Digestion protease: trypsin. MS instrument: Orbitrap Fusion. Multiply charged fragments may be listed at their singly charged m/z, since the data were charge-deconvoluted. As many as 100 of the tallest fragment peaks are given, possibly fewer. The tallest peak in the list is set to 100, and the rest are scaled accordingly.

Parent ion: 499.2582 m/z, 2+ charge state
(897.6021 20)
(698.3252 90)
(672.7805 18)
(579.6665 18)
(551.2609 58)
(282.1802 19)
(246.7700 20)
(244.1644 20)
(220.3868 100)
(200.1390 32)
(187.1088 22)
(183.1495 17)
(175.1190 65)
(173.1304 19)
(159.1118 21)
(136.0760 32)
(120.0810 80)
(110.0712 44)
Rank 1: VSLFGFGDR
Confidence in the match: 99%
Monoisotopic mass: 996.5029 Da | Mass error: -1.0 ppm | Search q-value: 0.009 | Observed mass: 996.502 Da
Interpreted peaks:
y1: 175.12
y5: 551.26
y6: 698.33
b2: 187.11
b3-H2O: 282.18
a2: 159.11
F immonium: 120.08